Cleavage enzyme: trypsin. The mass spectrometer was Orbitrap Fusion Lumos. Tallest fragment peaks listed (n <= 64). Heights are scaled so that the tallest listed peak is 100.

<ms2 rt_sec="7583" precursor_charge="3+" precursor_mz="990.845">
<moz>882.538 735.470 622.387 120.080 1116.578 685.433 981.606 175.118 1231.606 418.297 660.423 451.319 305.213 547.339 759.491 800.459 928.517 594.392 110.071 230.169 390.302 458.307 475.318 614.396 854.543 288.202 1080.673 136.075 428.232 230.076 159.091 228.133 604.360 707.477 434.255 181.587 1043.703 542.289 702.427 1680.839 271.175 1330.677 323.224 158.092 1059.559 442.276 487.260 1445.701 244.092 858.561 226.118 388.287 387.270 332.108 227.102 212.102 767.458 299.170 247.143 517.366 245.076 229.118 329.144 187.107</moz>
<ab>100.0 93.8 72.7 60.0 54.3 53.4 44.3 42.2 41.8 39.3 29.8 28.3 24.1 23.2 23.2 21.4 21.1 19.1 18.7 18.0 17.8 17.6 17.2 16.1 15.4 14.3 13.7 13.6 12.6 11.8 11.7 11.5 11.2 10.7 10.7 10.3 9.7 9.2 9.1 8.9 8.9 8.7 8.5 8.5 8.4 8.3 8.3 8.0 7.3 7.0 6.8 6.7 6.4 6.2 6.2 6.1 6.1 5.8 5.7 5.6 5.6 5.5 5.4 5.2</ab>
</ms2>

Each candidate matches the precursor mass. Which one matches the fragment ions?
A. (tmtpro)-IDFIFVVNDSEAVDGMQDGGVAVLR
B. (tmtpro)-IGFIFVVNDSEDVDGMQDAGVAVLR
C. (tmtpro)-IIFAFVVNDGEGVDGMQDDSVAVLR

It is B, (tmtpro)-IGFIFVVNDSEDVDGMQDAGVAVLR.

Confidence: very strong
Ion assignments: 120.080 (F immonium), 158.092 (y1-NH3), 175.118 (y1), 228.133 (int AGV), 230.076 (int ND), 244.092 (int QD), 245.076 (int ED), 247.143 (int FV), 271.175 (y2-NH3), 288.202 (y2), 299.170 (int AGVA), 305.213 (tag ion), 329.144 (int VND), 332.108 (int DSE), 387.270 (y3), 390.302 (a1), 418.297 (b1), 458.307 (y4), 475.318 (b2), 594.392 (a3), 614.396 (y6), 622.387 (b3), 685.433 (y7), 707.477 (a4), 735.470 (b4), 800.459 (y8), 854.543 (a5), 882.538 (b5), 928.517 (y9), 981.606 (b6), 1059.559 (y10), 1080.673 (b7), 1116.578 (y11), 1231.606 (y12), 1330.677 (y13), 1445.701 (y14)